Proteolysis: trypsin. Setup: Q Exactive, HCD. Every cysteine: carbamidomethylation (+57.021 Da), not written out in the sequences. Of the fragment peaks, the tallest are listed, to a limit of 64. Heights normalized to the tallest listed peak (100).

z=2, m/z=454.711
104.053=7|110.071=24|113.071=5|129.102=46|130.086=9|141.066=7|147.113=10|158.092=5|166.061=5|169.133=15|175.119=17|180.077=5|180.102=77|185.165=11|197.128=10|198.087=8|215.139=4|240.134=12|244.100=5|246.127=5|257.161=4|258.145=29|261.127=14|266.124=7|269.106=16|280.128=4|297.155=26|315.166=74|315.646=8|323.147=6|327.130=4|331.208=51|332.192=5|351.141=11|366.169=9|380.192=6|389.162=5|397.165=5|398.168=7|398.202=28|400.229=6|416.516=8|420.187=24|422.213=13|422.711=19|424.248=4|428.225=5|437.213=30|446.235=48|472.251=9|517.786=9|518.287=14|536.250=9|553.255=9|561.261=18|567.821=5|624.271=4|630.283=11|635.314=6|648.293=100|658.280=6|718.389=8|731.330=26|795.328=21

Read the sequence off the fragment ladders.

With m/z 454.711 and charge 2+, the precursor has a neutral mass of 907.407 Da.

Stepping through the y ions from the C-terminus, beginning from water plus a proton (19.018):
y1 175.119: +156.101 = R
y? 331.208: +156.089 = a gap, perhaps R, or G + V
y? 446.235: +115.027 = possibly D
y? 561.261: +115.026 = D
y? 648.293: +87.032 = S
y? 795.328: +147.035 = M(+15.99)
The gap from the last y ion to the whole peptide (MH+) is 113.09, which corresponds to L/I

Combined: LM(ox)SD[gap 115.027][gap 156.089]R. These steps give only the mass of each gap. Mass does not tell L from I, so L stands for either.

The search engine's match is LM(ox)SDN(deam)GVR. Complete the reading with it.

115.027 = N(deam) (calculated 115.027)
156.089 = GV (calculated 156.090)
Calculated mass 907.407 Da; observed 907.407 Da.

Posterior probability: 0.98
Assigned peaks: y1 = 175.12, y3 = 331.21, y4 = 446.24, y5 = 561.26, y6 = 648.29, y7 = 795.33, y7++ = 398.17, b2 = 261.13, y1-NH3 = 158.09, y2-NH3 = 257.16, y4-H2O = 428.23, y6-H2O = 630.28, y6-H2O++ = 315.65, y7-CH4SO = 731.33, y7-CH4SO++ = 366.17, y7-H2O++ = 389.16, b2-CH4SO = 197.13, precursor-CH4SO++ = 422.71, immonium M = 104.05